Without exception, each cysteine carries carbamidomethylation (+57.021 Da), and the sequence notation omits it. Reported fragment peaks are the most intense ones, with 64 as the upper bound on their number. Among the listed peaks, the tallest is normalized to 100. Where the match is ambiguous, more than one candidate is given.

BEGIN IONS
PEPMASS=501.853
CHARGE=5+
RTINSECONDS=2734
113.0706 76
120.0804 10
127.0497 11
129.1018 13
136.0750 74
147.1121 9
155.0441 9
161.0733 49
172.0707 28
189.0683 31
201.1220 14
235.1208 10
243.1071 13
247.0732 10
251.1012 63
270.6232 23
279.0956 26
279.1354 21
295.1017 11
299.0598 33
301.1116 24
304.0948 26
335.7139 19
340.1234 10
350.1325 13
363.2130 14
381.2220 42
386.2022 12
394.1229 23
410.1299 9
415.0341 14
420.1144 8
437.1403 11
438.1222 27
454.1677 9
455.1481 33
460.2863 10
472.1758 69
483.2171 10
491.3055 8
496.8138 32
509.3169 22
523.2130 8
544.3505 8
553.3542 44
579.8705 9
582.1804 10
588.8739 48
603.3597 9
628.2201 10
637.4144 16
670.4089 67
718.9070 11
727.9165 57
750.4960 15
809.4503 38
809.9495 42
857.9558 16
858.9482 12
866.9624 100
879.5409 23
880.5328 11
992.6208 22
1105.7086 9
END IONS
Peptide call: GNANDIGMDYDYALLELKKPHK
Posterior probability: 99%
Chemical formula: C111H173N29O35S
Matched intensity: 75%
Bond coverage: 16 of 21
Source protein: Serine protease 23 (PRSS23, O95084)
Species: Homo sapiens
Neutral mass: 2504.229 Da
Residues whose order the peaks leave open: G1-N2, N4-D5, I6-M8, P20-H21
Fragment assignments:
866.9624: y14^2+
136.0750: immonium Y
472.1758: b5
670.4089: y11^2+
251.1012: internal DY-CO
727.9165: y12^2+
161.0733: internal GM-CO
588.8739: y10^2+
553.3542: y9^2+
381.2220: y3
809.9495: y13^2+ M+1
809.4503: y13^2+
455.1481: b5-NH3
496.8138: y8^2+
189.0683: internal GM
172.0707: b2
279.0956: internal DY
304.0948: internal GMD
301.1116: internal AND
394.1229: internal DYD
879.5409: y7
509.3169: y4
992.6208: y8
637.4144: y5
857.9558: y14-H2O^2+
750.4960: y6
363.2130: y3-H2O
350.1325: internal DYA
129.1018: y1-H2O
243.1071: b3
718.9070: y12-H2O^2+
247.0732: internal MD
340.1234: b4-NH3
1105.7086: y9
579.8705: y10-H2O^2+
155.0441: b2-NH3
454.1677: b5-H2O
147.1121: y1
544.3505: y9-H2O^2+
491.3055: y4-H2O

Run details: Source species: Homo sapiens. Proteins were cut into peptides with trypsin. Fragmented by HCD.